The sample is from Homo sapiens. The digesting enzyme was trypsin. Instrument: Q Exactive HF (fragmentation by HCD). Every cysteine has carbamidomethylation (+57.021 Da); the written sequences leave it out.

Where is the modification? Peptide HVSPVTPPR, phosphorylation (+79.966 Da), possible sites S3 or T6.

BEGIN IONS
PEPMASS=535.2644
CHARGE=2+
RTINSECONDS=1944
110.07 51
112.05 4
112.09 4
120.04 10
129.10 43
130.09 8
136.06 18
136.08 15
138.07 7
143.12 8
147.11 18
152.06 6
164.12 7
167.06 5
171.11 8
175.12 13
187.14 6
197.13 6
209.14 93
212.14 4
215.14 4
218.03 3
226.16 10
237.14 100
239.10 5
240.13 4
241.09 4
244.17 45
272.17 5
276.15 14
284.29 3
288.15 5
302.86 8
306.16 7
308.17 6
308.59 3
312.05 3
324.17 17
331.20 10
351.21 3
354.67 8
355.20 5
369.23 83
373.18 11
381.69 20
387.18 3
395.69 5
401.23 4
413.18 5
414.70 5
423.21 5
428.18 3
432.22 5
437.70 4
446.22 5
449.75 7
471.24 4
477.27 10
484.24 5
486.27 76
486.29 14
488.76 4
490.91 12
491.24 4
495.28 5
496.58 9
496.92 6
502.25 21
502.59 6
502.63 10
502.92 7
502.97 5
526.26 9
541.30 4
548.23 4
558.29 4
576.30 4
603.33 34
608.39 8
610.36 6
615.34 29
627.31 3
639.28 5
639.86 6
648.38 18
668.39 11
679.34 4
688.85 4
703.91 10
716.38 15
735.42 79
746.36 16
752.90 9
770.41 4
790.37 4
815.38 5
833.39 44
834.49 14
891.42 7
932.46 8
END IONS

The modification is assigned to T6: HVSPVT(ph)PPR. With the modification on T6 there is a fit to b3 at 324.17 and y6 at 746.36; with it on S3 there is not.

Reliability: high
Assigned peaks: y1 at 175.12, y2 at 272.17, y3 at 369.23, y6 at 746.36, y7 at 833.39, y8 at 932.46, b2 at 237.14, b3 at 324.17, y3-H2O at 351.21, y6-H3PO4 at 648.38, y7-H3PO4 at 735.42, y7-H2O at 815.38, y8-H3PO4 at 834.49, b3-H2O at 306.16, b6-H3PO4 at 603.33, a2 at 209.14, p-H3PO4^2+ at 486.27, p-H2O^2+ at 526.26, PV internal at 197.13, Imm-H at 110.07, Imm-R-NH3 at 112.09